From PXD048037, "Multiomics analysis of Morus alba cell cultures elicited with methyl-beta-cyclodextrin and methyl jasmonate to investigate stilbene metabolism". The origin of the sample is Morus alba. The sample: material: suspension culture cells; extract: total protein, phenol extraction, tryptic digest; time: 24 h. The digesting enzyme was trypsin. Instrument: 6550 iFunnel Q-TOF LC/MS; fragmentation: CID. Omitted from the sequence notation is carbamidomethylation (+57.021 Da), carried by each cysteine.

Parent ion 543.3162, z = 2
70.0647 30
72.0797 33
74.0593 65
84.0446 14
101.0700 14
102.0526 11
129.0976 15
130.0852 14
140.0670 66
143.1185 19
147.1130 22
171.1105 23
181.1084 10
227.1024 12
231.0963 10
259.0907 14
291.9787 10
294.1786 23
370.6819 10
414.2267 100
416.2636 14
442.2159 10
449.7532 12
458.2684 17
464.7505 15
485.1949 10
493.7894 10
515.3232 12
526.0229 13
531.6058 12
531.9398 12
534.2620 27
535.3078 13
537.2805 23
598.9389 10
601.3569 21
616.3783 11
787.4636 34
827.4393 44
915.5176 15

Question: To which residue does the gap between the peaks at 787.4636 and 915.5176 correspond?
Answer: The gap amounts to 128.0540; the matching residue is glutamine (Q) at residue mass 128.0586.

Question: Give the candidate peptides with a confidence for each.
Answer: VAQSVNLAGVK (confidence 90%)

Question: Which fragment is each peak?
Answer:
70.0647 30 n/a
72.0797 33 imm V
74.0593 65 n/a
84.0446 14 imm Q-NH3
101.0700 14 imm Q
102.0526 11 n/a
129.0976 15 n/a
130.0852 14 y1-NH3
140.0670 66 n/a
143.1185 19 a2
147.1130 22 y1
171.1105 23 b2
181.1084 10 n/a
227.1024 12 n/a
231.0963 10 n/a
259.0907 14 n/a
291.9787 10 n/a
294.1786 23 n/a
370.6819 10 n/a
414.2267 100 n/a
416.2636 14 n/a
442.2159 10 n/a
449.7532 12 y9-NH3^2
458.2684 17 y9^2
464.7505 15 n/a
485.1949 10 n/a
493.7894 10 y10^2
515.3232 12 n/a
526.0229 13 n/a
531.6058 12 n/a
531.9398 12 n/a
534.2620 27 n/a
535.3078 13 n/a
537.2805 23 n/a
598.9389 10 n/a
601.3569 21 y6
616.3783 11 n/a
787.4636 34 y8
827.4393 44 n/a
915.5176 15 y9

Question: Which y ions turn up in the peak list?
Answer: y1, y6, y8, y9 and y10.

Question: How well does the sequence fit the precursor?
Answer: Using the theoretical m/z of 543.3193, one obtains an error of -5.7 ppm.

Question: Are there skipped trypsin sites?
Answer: No missed sites.

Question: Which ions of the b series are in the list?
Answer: b2.